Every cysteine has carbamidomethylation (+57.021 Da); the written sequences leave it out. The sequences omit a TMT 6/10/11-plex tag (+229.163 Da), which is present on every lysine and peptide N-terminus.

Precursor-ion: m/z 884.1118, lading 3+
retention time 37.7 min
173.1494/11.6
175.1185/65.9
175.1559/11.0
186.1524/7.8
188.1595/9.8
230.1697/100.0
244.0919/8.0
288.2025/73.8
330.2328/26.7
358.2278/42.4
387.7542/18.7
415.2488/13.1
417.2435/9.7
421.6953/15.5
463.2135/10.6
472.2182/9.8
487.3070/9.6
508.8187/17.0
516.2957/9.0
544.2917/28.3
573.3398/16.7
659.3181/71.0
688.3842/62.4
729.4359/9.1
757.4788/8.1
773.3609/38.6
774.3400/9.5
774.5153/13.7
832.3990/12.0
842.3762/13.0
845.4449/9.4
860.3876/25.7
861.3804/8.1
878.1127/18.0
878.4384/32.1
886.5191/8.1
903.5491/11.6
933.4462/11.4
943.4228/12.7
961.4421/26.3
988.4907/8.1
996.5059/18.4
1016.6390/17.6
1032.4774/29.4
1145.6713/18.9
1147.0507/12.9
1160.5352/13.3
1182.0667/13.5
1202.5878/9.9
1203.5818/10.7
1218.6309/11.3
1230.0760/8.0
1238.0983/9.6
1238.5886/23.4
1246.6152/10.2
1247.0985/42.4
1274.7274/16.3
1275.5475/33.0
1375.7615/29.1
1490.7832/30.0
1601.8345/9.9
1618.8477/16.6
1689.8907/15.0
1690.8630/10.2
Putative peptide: QGEDNSTAQDTEELEKEIR
Estimated confidence: almost certain, 99%
Molecular formula: C103[13C]8H182N28[15N]2O44
Monoisotopic mass: 2649.3135 Da
Organism: Homo sapiens
Precursor neutral mass: 2649.314 Da
Labelled peaks:
y1 175.1185
tag ion 230.1697
int QD 244.0919
y2 288.2025
a1 330.2328
b1 358.2278
y4++ 387.7542
b2 415.2488
y3 417.2435
int EK 487.3070
y6++ 508.8187
a3 516.2957
b3 544.2917
y7++ 573.3398
b4 659.3181
y9++ 688.3842
int ELEK 729.4359
y4-NH3 757.4788
b5 773.3609
a6 832.3990
b6-H2O 842.3762
y12++ 845.4449
b6 860.3876
parent-H2O+++ 878.1127
parent-NH3+++ 878.4384
y5-NH3 886.5191
y5 903.5491
a7 933.4462
b7-H2O 943.4228
b7 961.4421
y15++ 996.5059
b8 1032.4774
y7 1145.6713
y18++ 1147.0507
b9 1160.5352
b17++ 1182.0667
y9 1375.7615
y10 1490.7832
y11 1618.8477
y12 1689.8907

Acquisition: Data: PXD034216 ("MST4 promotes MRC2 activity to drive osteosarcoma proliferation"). This sample is of Homo sapiens origin. Recorded for this sample: strain: SaOS-2; material: osteosarcoma cells; tmt mix: MST4 overexpression and empty vector control, three replicates each. The enzyme used for digestion was trypsin. How were the spectra acquired? On Orbitrap Fusion, using HCD.